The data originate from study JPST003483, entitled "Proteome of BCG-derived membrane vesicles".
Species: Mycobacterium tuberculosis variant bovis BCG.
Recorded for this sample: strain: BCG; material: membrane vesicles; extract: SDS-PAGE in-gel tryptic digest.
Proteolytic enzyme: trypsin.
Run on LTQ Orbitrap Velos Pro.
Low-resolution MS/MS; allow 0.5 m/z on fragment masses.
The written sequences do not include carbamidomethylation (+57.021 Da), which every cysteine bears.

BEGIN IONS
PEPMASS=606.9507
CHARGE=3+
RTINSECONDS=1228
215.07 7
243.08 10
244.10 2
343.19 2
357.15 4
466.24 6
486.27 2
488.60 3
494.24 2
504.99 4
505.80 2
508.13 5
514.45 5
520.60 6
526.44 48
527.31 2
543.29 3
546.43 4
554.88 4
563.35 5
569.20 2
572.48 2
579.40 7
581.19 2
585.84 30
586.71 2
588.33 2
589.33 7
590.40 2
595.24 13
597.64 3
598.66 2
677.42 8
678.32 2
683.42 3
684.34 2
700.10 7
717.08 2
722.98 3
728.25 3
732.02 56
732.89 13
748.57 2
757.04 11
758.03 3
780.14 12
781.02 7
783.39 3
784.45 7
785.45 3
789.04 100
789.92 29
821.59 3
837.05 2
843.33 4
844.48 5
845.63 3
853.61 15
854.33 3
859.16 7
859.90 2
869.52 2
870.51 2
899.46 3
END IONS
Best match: LENPEQHKDFDTAM(ox)K
P(correct): 0.99
Other contenders: none found
Modifications: oxidation on M14; Molecular formula: C77H119N21O28S; Precursor mass error: +2.7 ppm; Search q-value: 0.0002; Source protein: Cell division protein FtsX (ftsX, P9WG19); Organism: Mycobacterium tuberculosis
Labelled peaks: 243.08 -> b2; 357.15 -> b3; 466.24 -> y4; 526.44 -> y13^3; 554.88 -> y9^2; 677.42 -> b11^2; 728.25 -> y6; 732.02 -> y12^2; 780.14 -> y13-H2O^2; 789.04 -> y13^2; 837.05 -> b14^2; 843.33 -> y7; 853.61 -> y14^2